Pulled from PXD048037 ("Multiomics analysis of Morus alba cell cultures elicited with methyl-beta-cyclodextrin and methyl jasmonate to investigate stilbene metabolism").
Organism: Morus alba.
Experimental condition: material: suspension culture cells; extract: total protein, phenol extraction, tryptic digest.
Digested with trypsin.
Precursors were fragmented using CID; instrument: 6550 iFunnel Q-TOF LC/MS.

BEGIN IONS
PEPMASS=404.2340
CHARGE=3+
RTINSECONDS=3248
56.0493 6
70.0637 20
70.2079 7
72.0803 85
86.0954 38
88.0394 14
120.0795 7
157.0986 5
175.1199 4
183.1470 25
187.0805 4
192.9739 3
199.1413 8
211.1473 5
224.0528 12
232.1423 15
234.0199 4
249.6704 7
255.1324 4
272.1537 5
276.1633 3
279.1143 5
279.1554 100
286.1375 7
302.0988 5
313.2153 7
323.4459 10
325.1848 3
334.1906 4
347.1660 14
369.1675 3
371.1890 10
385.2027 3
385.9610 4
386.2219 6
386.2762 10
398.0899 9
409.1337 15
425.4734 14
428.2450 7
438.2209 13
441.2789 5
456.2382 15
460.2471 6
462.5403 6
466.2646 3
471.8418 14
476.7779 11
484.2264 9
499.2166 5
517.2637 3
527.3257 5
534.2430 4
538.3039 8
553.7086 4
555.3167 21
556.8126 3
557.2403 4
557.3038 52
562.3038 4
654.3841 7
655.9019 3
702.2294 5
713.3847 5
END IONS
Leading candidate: VVDALGVPIDGR
Confidence: near certain, 99%
Modified residues: none | Theoretical neutral mass: 1209.6717 Da | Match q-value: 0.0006 | Observed mass: 1209.680 Da
Peak identities: 279.1554 y5^2, 72.0803 imm. V, 557.3038 y5, 86.0954 imm. L/I, 555.3167 b6, 70.0637 imm. P, 232.1423 y2, 347.1660 y3, 88.0394 imm. D, 199.1413 b2, 654.3841 b7, 286.1375 int. VDA, 460.2471 y4, 157.0986 int. GV, 713.3847 y7, 175.1199 y1, 385.2027 b4